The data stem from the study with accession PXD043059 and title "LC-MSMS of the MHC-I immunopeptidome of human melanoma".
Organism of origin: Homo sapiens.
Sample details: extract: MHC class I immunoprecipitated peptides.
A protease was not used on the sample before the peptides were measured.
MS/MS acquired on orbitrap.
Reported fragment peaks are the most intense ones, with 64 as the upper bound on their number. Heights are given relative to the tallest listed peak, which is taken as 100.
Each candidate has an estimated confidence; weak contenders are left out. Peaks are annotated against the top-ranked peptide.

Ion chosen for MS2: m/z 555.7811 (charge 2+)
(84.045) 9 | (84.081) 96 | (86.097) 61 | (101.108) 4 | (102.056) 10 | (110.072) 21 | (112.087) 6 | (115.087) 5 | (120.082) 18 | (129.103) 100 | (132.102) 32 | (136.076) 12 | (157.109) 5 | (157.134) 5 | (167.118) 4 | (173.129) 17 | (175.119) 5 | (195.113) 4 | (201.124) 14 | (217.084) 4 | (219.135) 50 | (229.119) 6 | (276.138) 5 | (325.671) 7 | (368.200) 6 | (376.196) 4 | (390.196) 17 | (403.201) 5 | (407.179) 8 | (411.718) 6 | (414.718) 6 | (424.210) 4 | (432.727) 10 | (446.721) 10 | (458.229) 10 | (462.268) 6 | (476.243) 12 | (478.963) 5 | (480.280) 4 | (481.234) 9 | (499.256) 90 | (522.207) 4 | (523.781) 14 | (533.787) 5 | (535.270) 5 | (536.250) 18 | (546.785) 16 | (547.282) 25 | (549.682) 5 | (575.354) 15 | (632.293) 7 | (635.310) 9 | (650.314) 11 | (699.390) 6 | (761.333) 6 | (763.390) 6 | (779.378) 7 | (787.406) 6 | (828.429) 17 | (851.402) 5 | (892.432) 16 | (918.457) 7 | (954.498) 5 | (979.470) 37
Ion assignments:
m/z 132.102: y1
m/z 219.135: y2
m/z 276.138: b2
m/z 407.179: b3
m/z 535.270: b4
m/z 763.390: b6
m/z 892.432: b7
m/z 446.721: b7++
m/z 979.470: b8
m/z 201.124: y2-H2O
m/z 918.457: y8-CH4SO
m/z 632.293: b5-H2O
m/z 699.390: b6-CH4SO
m/z 828.429: b7-CH4SO
m/z 481.234: b8-H2O++
m/z 101.108: a1
m/z 523.781: parent-CH4SO++
m/z 546.785: parent-H2O++
m/z 522.207: internal M(ox)MKD
m/z 84.045: immonium E-H2O
m/z 84.081: immonium K-NH3
m/z 86.097: immonium L/I
m/z 102.056: immonium E
Best hit: KM(ox)MKDLESL, 0.80 / KMM(ox)KDLESL, 0.15
Taxon: Homo sapiens
Precursor neutral mass: 1109.548 Da